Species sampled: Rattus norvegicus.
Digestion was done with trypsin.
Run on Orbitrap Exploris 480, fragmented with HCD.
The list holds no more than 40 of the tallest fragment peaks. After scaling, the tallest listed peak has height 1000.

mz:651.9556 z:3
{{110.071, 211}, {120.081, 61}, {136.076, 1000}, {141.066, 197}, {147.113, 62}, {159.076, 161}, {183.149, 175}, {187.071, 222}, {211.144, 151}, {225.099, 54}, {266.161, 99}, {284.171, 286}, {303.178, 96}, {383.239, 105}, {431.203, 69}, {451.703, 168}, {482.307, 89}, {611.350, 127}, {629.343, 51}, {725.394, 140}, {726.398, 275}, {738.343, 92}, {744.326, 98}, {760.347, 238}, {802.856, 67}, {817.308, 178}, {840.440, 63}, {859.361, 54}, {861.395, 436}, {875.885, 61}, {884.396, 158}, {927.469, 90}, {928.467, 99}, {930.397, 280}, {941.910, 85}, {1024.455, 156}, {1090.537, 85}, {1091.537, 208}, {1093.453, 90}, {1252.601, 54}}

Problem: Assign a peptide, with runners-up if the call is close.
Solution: ADYESHNLYTC(+45.99)EVVHK [confident, 99%]

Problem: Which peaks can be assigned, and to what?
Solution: Imm-H (110.071) | Imm-Y (136.076) | y1 (147.113) | a2 (159.076) | b2 (187.071) | SH internal (225.099) | y2-H2O (266.161) | y2 (284.171) | y3 (383.239) | y7²⁺ (431.203) | y4 (482.307) | y5 (611.350) | y12²⁺ (738.343) | y6 (760.347) | y13²⁺ (802.856) | b7 (817.308) | y7 (861.395) | y14-NH3²⁺ (875.885) | y14²⁺ (884.396) | b8 (930.397) | y15²⁺ (941.910) | y8 (1024.455) | b9 (1093.453)

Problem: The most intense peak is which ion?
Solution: m/z 136.076 is due to Imm-Y, that is, the immonium ion of tyrosine.

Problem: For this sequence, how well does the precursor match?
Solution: Theoretical m/z = 651.9538, thus error = +2.7 ppm.

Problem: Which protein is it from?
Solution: Ig kappa chain C region, B allele (P01835), residues 76 to 91 (not unique: other genes encoding it, 3).